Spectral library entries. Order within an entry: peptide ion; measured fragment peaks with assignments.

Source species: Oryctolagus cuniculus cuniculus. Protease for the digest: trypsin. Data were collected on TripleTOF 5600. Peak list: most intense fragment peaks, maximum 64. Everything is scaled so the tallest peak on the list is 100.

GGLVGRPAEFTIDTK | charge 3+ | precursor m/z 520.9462
110.072 17
120.080 35 imm F
129.102 50 y1-18
130.087 24 y1-17
143.115 10
147.112 28 y1
169.097 9
173.131 10
175.118 10
187.143 18
197.102 25
201.124 9
213.120 10
214.130 18
215.138 13
228.134 29 b3
230.151 15 y2-18
248.160 100 y2
281.055 10
282.052 10
283.050 24
298.140 24 internal PAE
312.169 9
313.200 18 internal VGR
328.967 11
345.180 13 y3-18
363.186 27 y3
416.294 11
445.211 10 internal PAEF
483.270 17
511.267 43 y9^2+
528.249 10
575.320 12
577.322 20 y5
582.333 15
587.318 9
610.332 54
630.329 10
641.325 10
658.346 23 y12-18^2+
667.359 49 y12^2+
715.358 12
724.398 14 y6
729.403 16
731.393 15
741.364 13
757.399 23
759.385 28
814.435 15
830.458 23
837.456 11 b9
840.443 17
844.480 19
858.450 21
872.463 10
915.491 11
943.544 24
971.536 14
987.494 75
1014.578 17
1021.529 12 y9
1086.561 72
1088.530 10
1234.645 40 y11
Estimated probability: 90%